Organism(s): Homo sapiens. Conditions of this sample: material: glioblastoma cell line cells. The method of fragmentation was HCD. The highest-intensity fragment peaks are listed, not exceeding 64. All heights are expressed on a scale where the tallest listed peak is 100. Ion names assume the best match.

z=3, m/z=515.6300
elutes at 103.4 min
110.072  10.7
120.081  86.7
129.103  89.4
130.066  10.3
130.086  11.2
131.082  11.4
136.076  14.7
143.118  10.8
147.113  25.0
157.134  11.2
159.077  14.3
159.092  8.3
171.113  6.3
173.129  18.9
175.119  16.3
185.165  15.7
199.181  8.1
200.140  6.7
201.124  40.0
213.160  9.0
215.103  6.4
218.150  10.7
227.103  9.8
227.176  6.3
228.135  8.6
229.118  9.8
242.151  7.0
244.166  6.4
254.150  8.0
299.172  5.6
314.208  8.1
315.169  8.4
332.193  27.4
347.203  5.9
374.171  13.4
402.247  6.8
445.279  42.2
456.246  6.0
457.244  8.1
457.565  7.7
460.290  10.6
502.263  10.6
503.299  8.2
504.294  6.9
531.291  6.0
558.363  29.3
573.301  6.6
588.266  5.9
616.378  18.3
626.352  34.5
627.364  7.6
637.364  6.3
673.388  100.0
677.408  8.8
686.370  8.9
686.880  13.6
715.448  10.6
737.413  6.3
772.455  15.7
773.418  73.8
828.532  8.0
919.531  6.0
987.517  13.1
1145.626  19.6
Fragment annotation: immonium F at 120.08 | y1-H2O at 129.10 | y1-NH3 at 130.09 | a2 at 131.08 | y1 at 147.11 | b2 at 159.08 | internal II-CO at 199.18 | y2-H2O at 200.14 | y2-NH3 at 201.12 | internal VD at 215.10 | y2 at 218.15 | internal PE at 227.10 | internal II at 227.18 | internal IN at 228.14 | internal DI at 229.12 | a3 at 244.17 | b3-H2O at 254.15 | internal INA at 299.17 | y3-NH3 at 315.17 | y3 at 332.19 | internal PEF at 374.17 | y4 at 445.28 | internal DIIN at 456.25 | y5 at 558.36 | internal PEFVD at 588.27 | b6 at 626.35 | y11++ at 637.36 | y6 at 673.39 | y13++ at 737.41 | y7 at 772.46 | b7 at 773.42 | y8 at 919.53 | b9 at 987.52 | y10 at 1145.63
Proposed sequence: ASLKPEFVDIINAK, probability 99%
Modifications: none | Mass error: +4.6 ppm | Share of listed intensity explained: 72% | Protein match: Triosephosphate isomerase (TPI1, P60174) | Residues: 235-248 | Taxon: Homo sapiens | Observed mass: 1543.868 Da